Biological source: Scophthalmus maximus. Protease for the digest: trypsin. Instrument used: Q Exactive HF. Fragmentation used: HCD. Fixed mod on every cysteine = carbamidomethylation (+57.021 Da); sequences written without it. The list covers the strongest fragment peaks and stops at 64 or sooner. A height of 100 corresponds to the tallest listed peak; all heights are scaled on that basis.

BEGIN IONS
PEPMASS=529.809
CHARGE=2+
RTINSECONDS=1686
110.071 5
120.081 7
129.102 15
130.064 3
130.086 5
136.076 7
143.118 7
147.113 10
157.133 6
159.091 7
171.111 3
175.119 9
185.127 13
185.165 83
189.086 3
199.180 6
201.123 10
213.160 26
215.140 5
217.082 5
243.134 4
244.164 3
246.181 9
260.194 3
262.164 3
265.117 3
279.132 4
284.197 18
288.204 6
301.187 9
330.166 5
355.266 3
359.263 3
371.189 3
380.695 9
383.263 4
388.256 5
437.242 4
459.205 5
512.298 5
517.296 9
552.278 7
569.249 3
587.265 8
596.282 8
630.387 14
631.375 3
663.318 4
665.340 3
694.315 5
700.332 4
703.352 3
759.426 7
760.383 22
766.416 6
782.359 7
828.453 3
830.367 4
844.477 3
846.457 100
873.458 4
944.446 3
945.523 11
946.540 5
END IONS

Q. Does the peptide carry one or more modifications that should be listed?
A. Modifications to report: none.

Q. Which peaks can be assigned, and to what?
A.
| m/z | ion |
|---|---|
| 129.102 | y1-18 |
| 130.086 | y1-17 |
| 147.113 | y1 |
| 185.165 | a2 |
| 189.086 | SE-28 internal |
| 213.160 | b2 |
| 215.140 | EL-28 internal |
| 217.082 | SE internal |
| 243.134 | EL internal |
| 260.194 | y2 |
| 330.166 | SEL internal |
| 388.256 | y3 |
| 517.296 | y4 |
| 630.387 | y5 |
| 759.426 | y6 |
| 828.453 | y7-18 |
| 846.457 | y7 |
| 945.523 | y8 |

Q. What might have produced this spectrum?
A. {"LVSELEQIK": "99%"}

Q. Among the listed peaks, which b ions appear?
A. b2.

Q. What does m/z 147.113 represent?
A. The signal at m/z 147.113 is annotated y1: the last residue (K), charge 1+.

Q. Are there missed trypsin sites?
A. No, none.

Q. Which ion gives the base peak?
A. m/z 846.457 is identified as y7, representing the last 7 residues (SELEQIK), charge 1+.